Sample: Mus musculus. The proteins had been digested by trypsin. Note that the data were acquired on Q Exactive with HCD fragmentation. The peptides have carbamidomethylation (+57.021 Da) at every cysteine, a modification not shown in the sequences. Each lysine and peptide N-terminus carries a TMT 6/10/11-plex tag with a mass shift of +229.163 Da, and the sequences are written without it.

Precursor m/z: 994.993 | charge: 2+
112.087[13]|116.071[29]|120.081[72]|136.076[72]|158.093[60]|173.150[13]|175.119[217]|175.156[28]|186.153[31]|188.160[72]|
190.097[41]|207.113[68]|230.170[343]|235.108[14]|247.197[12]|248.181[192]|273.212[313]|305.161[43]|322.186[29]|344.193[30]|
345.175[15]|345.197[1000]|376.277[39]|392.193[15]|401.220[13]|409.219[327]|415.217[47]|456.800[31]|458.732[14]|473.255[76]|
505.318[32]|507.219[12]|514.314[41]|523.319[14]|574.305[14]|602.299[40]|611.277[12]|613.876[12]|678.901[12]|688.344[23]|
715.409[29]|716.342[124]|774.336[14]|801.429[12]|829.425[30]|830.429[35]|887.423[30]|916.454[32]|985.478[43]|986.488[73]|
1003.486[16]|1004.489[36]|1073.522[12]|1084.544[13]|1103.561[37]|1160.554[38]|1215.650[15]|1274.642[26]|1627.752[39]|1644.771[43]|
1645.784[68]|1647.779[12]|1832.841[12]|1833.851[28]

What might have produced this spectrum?
  N[Deamidated]QENISSVLYSDSFR: 0.99

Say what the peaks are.
175.12 [y1], 322.19 [y2], 409.22 [y3], 611.28 [y5], 774.34 [y6], 887.42 [y7], 986.49 [y8], 1073.52 [y9], 1160.55 [y10], 1644.77 [y14], 345.20 [b1], 473.26 [b2], 602.30 [b3], 716.34 [b4], 829.43 [b5], 916.45 [b6], 1003.49 [b7], 1215.65 [b9], 158.09 [y1-NH3], 305.16 [y2-NH3], 392.19 [y3-NH3], 507.22 [y4-NH3], 1627.75 [y14-NH3], 985.48 [b7-H2O], 1084.54 [b8-H2O], 574.31 [a3], 688.34 [a4], 801.43 [a5], 207.11 [internal-SF-CO], 235.11 [internal-SF], 112.09 [R-NH3 immonium], 120.08 [F immonium], 136.08 [Y immonium], 230.17 [tag ion], 1645.78 [y14 iso1]

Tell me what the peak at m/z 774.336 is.
Ion y6 is the peak at m/z 774.336: the last 6 residues (YSDSFR), charge 1+.

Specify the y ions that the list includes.
y1, y2, y3, y5, y6, y7, y8, y9, y10 and y14.

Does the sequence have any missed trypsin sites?
No, none.

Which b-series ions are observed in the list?
b1, b2, b3, b4, b5, b6, b7 and b9.